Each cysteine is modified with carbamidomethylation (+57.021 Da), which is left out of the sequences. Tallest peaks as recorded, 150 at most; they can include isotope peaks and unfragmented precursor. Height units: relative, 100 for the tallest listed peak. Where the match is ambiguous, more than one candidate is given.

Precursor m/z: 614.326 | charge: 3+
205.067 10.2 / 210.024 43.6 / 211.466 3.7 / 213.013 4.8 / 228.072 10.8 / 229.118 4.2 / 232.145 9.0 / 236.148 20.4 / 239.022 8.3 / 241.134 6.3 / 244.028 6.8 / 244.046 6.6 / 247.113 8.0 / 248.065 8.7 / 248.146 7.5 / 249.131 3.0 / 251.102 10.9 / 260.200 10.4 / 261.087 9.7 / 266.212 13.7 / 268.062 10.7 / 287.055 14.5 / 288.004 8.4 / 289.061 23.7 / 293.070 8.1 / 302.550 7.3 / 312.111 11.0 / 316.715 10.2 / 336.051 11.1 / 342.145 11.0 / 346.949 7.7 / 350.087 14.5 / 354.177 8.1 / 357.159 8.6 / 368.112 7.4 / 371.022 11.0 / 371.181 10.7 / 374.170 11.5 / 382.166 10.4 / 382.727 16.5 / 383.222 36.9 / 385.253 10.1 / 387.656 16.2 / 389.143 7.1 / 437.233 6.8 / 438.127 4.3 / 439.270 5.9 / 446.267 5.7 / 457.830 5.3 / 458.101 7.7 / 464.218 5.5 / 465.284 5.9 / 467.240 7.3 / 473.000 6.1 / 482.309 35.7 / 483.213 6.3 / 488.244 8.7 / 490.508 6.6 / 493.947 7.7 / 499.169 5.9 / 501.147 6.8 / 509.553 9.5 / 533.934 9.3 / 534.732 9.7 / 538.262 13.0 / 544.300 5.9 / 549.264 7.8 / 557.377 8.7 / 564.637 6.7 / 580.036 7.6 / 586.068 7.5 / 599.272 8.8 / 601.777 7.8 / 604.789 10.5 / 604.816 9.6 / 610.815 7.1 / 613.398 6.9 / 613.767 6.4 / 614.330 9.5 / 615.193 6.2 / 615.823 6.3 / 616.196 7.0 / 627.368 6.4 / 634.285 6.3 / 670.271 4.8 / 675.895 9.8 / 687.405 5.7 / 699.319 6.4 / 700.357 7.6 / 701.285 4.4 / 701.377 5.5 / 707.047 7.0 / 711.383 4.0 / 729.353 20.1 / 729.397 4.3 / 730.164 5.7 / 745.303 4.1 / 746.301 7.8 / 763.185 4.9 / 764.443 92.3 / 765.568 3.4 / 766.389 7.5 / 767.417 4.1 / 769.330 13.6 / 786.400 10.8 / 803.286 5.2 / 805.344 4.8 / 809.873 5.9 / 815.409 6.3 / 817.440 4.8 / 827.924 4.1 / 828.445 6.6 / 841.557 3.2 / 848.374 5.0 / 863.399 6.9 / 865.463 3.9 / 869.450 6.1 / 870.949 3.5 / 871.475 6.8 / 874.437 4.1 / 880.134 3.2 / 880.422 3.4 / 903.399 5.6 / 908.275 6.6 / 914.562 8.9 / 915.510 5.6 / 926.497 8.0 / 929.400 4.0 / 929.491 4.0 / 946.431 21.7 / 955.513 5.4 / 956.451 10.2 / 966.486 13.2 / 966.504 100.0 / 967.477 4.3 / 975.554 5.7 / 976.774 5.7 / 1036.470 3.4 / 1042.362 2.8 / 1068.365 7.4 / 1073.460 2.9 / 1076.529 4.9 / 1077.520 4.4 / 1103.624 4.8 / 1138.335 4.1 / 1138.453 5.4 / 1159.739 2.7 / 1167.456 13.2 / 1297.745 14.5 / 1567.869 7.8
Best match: VFLQEMDTLPGQPPLR (strong)
Modified residues: none
Calculated mass: 1839.9553 Da
Share of listed intensity explained: 14%
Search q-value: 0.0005
Source protein: Protein PET122, mitochondrial (PET122, P10355)
Location: 149-164
Organism: Saccharomyces cerevisiae
Neutral mass: 1839.956 Da
Stretches of unproven order: V1-D7, P10-Q12, P14-R16
Fragment annotation: 385.253 = y3+, 482.309 = y4+, 764.443 = y7+, 382.727 = y7++, 439.270 = y8++, 863.399 = b7+, 465.284 = y4-NH3+, 946.431 = b8-H2O+, 614.330 = precursor+++

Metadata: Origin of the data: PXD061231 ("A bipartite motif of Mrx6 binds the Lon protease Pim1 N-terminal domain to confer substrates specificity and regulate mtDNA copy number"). Sample source (organism): Saccharomyces cerevisiae. Conditions of this sample: material: mitochondria. Proteolysis: trypsin. Spectra were acquired on impact II. Note that fragments of known charge are reported as if singly charged.